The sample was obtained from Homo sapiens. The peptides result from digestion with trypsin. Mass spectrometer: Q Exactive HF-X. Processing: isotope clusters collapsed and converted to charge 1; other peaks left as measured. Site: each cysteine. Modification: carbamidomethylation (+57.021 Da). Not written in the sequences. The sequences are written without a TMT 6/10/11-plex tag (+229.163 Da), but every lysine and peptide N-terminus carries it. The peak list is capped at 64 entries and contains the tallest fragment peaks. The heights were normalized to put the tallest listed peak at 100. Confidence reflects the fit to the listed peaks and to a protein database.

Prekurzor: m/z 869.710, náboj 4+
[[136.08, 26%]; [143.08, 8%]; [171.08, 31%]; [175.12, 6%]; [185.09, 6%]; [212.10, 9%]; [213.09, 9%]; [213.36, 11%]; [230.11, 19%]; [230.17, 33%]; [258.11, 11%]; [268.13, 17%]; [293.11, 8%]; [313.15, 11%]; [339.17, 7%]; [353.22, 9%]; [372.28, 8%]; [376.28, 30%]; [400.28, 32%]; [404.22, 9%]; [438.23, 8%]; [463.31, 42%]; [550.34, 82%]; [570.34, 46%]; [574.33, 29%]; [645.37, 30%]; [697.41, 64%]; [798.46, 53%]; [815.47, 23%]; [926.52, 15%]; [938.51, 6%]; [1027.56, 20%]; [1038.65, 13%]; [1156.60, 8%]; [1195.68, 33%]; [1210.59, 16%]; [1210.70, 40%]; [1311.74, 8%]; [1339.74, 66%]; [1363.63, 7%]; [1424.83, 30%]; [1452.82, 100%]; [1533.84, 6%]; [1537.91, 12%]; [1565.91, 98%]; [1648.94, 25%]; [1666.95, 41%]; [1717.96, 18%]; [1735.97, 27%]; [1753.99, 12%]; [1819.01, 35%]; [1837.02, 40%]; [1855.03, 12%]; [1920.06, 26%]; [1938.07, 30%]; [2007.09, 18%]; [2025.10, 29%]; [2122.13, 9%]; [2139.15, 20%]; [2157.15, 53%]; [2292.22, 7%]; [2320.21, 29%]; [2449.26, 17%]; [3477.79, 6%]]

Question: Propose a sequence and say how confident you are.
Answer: TVNKHGDEIITSTTSNYETQTFSSK, probability 99%

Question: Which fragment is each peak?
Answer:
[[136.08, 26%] immonium Y; [143.08, 8%] unknown; [171.08, 31%] unknown; [175.12, 6%] unknown; [185.09, 6%] unknown; [212.10, 9%] int(TQ-H2O); [213.09, 9%] unknown; [213.36, 11%] unknown; [230.11, 19%] int(TQ); [230.17, 33%] cleaved tag; [258.11, 11%] unknown; [268.13, 17%] unknown; [293.11, 8%] int(YE); [313.15, 11%] unknown; [339.17, 7%] unknown; [353.22, 9%] unknown; [372.28, 8%] unknown; [376.28, 30%] y(1); [400.28, 32%] unknown; [404.22, 9%] unknown; [438.23, 8%] unknown; [463.31, 42%] y(2); [550.34, 82%] y(3); [570.34, 46%] unknown; [574.33, 29%] unknown; [645.37, 30%] unknown; [697.41, 64%] y(4); [798.46, 53%] y(5); [815.47, 23%] unknown; [926.52, 15%] y(6); [938.51, 6%] unknown; [1027.56, 20%] y(7); [1038.65, 13%] b(5); [1156.60, 8%] y(8); [1195.68, 33%] unknown; [1210.59, 16%] y(20)-H2O++; [1210.70, 40%] b(7); [1311.74, 8%] a(8); [1339.74, 66%] b(8); [1363.63, 7%] unknown; [1424.83, 30%] a(9); [1452.82, 100%] b(9); [1533.84, 6%] unknown; [1537.91, 12%] a(10); [1565.91, 98%] b(10); [1648.94, 25%] b(11)-H2O; [1666.95, 41%] b(11); [1717.96, 18%] unknown; [1735.97, 27%] b(12)-H2O; [1753.99, 12%] b(12); [1819.01, 35%] unknown; [1837.02, 40%] b(13)-H2O; [1855.03, 12%] b(13); [1920.06, 26%] unknown; [1938.07, 30%] b(14)-H2O; [2007.09, 18%] unknown; [2025.10, 29%] b(15)-H2O; [2122.13, 9%] unknown; [2139.15, 20%] b(16)-H2O; [2157.15, 53%] b(16); [2292.22, 7%] a(17); [2320.21, 29%] b(17); [2449.26, 17%] b(18); [3477.79, 6%] unknown]

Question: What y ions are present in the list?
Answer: y1, y2, y3, y4, y5, y6, y7 and y8.

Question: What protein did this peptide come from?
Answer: Pre-mRNA-processing-splicing factor 8 (PRPF8, Q6P2Q9), residues 2046 to 2070.

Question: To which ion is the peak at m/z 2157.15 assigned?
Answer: The ion b(16) accounts for m/z 2157.15: the first 16 residues (TVNKHGDEIITSTTSN), charge 1+.

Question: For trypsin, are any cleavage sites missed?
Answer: n = 1; after K4.